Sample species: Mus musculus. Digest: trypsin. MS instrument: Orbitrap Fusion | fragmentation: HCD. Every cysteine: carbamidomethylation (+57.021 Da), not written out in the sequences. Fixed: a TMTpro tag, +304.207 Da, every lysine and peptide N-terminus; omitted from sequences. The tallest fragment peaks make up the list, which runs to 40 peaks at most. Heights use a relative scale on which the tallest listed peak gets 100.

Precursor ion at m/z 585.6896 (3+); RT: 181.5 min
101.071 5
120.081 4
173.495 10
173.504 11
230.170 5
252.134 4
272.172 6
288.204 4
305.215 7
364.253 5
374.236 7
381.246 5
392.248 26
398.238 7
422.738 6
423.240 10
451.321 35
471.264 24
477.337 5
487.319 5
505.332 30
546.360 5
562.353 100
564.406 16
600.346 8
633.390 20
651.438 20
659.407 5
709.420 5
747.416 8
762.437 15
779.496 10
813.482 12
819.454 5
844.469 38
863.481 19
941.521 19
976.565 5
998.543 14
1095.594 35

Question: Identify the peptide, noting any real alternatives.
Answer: SLQETIQSLK
Confidence in the match: 99%
Lower-ranked matches: none

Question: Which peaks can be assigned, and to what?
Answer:
m/z 101.071: Q immonium
m/z 305.215: intact tag
m/z 364.253: a1
m/z 381.246: y4-H2O++
m/z 392.248: b1
m/z 451.321: y1
m/z 477.337: a2
m/z 487.319: b2-H2O
m/z 505.332: b2
m/z 564.406: y2
m/z 633.390: b3
m/z 651.438: y3
m/z 762.437: b4
m/z 779.496: y4
m/z 863.481: b5
m/z 976.565: b6
Probably mixed in: SLGPPGPPFNITPR (3+), giving y2 272.172, b3 562.353, y5 600.346, b4 659.407, y6 747.416, b6 813.482, y7 844.469, y8 941.521, y9 998.543, y10 1095.594